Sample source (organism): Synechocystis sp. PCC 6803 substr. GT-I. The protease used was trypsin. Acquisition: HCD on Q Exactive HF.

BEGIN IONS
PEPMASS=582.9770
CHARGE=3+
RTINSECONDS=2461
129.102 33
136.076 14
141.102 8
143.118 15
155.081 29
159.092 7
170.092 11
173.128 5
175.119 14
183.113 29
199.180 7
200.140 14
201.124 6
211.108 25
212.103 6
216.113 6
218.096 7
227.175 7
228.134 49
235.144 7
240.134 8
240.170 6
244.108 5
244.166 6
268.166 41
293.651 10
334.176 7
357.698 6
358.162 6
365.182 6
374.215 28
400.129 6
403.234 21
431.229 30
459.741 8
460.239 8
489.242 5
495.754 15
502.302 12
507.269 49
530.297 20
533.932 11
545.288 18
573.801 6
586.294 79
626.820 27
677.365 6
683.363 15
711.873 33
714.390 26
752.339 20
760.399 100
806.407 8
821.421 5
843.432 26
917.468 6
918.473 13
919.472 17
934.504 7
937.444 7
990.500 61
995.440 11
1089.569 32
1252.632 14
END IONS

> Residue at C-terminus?
Arginine, R.

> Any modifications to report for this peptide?
No modifications to list.

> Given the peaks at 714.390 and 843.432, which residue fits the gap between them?
Observed 129.042, residue mass 129.043, matched to glutamate (E).

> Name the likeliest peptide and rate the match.
INPGLYVFEKPDAQR
Posterior probability: 99%

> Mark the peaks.
y(13) 2+ 760.399; y(5) 586.294; y(8) 990.500; b(2) 228.134; y(13) 3+ 507.269; PGL internal 268.166; y(12) 2+ 711.873; y(9) 1089.569; PGLY internal 431.229; PG internal 155.081; y(3) 374.215; y(10) 2+ 626.820; y(7) 843.432; y(6) 714.390; b(2)-NH3 211.108; PGLYV internal 530.297; y(9) 2+ 545.288; y(8) 2+ 495.754; y(11) 2+ 683.363; y(1) 175.119; y(10) 1252.632; a(2) 200.140; Imm-Y 136.076; y(5) 2+ 293.651; GLY internal 334.176; NP internal 212.103; y(6) 2+ 357.698; PGLYVF internal 677.365; b(4)-NH3 365.182; y(4) 489.242